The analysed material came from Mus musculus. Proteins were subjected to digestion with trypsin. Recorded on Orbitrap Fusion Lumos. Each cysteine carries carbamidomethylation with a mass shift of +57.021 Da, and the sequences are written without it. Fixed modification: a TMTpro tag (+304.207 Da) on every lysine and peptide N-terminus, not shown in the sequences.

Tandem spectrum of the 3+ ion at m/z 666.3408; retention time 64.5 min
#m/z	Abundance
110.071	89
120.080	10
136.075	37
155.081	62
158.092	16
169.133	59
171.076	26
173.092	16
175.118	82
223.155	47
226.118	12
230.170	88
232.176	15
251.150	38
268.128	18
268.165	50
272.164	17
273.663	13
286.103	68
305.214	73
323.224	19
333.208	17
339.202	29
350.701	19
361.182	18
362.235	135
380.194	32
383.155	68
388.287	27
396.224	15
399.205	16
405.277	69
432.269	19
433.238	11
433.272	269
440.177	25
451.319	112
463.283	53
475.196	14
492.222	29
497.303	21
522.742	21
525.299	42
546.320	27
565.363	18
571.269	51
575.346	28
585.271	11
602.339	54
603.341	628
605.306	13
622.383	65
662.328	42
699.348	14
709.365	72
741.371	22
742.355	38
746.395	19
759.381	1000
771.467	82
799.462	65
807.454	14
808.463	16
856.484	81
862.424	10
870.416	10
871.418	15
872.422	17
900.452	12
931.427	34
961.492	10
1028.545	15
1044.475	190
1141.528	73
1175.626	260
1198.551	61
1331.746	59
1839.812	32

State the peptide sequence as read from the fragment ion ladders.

Given a precursor m/z of 666.3408 and a charge of 3+, the neutral mass equals 1996.001 Da.

The y-ion series, read from the C-terminus, with a start of 19.018 (water plus a proton):
y1 175.118: +156.100 = R
y? 361.182: +186.064 = tentatively W, or A + D, or E + G, order unknown
y? 492.222: +131.040 = M
y? 605.306: +113.084 = L/I
y? 662.328: +57.022 = G
y? 759.381: +97.053 = P
y? 931.427: +172.046 = tentatively D + G, order unknown
y? 1044.475: +113.048 = P(+15.99)
y? 1141.528: +97.053 = P
y? 1198.551: +57.023 = G
What is left from the last y ion to MH+: 798.46 = an unassigned stretch

We read the b series from the N-terminus, starting from a proton (1.007):
b1 362.235: +361.228 = G with the terminal +304.21
b2 433.272: +71.037 = A
b3 546.320: +113.048 = P(+15.99)
b4 603.341: +57.021 = G
b6 799.462: +196.121 = tentatively P + V, order unknown
b7 856.484: +57.022 = G

Partial sequence: GAP[+15.9949]G[gap 196.121]GPP[+15.9949][gap 172.046]PGLM[gap 186.064]R. Any L could be I.

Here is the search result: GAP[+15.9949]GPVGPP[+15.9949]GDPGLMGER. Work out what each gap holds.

196.121: PV, 196.121 by calculation
172.046: GD, 172.048 by calculation
186.064: GE, 186.064 by calculation
Whole peptide: calculated 1996.001 Da, measured 1996.001.

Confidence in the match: highly likely
Fragment annotation: 759.38: y7+, 603.34: b4+, 433.27: b2+, 1044.48: y10+, 362.24: b1+, 175.12: y1+, 771.47: a6+, 856.48: b7+, 1141.53: y11+, 305.21: whole tag, 405.28: a2+, 383.16: internal-PP[+15.9949]GD, 286.10: internal-P[+15.9949]GD, 799.46: b6+, 155.08: internal-GP, 1198.55: y12+, 571.27: y11++, 268.17: internal-PGL, 662.33: y6+, 742.36: y7-NH3+, 931.43: y9+, 380.19: y7++, 492.22: y4+, 575.35: a4+, 546.32: b3+, 171.08: internal-P[+15.9949]G, 440.18: internal-P[+15.9949]GDPG, 741.37: y7-H2O+, 522.74: y10++, 268.13: internal-P[+15.9949]GP, 361.18: y3+, 158.09: y1-NH3+, 399.21: internal-PGLM, 475.20: y4-NH3+, 605.31: y5+, 585.27: internal-PGLMGE